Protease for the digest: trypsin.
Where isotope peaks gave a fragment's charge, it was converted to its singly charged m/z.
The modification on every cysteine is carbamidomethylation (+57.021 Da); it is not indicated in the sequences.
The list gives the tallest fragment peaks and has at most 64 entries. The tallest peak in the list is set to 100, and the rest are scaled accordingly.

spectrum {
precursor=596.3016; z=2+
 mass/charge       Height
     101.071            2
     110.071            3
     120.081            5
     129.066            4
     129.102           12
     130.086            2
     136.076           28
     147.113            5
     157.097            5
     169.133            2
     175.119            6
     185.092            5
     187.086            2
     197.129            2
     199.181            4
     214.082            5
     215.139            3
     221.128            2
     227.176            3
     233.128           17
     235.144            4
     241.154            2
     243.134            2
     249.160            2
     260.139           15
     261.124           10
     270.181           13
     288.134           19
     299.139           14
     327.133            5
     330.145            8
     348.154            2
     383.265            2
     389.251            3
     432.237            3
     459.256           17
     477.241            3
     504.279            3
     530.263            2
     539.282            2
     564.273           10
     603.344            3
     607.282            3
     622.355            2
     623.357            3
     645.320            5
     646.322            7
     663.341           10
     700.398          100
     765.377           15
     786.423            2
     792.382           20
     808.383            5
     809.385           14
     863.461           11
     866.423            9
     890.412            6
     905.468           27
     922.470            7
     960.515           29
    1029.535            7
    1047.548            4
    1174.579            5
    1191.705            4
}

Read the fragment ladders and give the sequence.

The precursor at m/z 596.3016 with charge 2+ has a neutral mass of 1190.589 Da.

Take water plus a proton (19.018) as the start and read the y series from the C-terminus:
y1 175.119: +156.101 = R
y3 389.251: +214.132 = perhaps L/I + T (order unknown)
y4 504.279: +115.028 = D
y5 603.344: +99.065 = V
y6 700.398: +97.054 = P
y7 863.461: +163.063 = Y
y8 960.515: +97.054 = P
y9 1047.548: +87.033 = S
Gap between the last y ion and the whole peptide (MH+): 144.05 = perhaps G + S (order unknown)

Result: <144.05>SPYPVD<214.132>R, incomplete where a mass is shown.

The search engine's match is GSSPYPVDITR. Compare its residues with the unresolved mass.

- GS: calculated 144.053, observed 144.05
- IT: calculated 214.132, observed 214.132
Whole peptide: calculated 1190.593 Da, measured 1190.589.

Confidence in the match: very high
Peak assignments: 136.076 -> imm Y, 175.119 -> y1, 214.082 -> b3-H2O, 330.145 -> int SPY-H2O, 348.154 -> int SPY, 389.251 -> y3, 432.237 -> y7++, 504.279 -> y4, 603.344 -> y5, 700.398 -> y6, 863.461 -> y7, 960.515 -> y8, 1029.535 -> y9-H2O, 1047.548 -> y9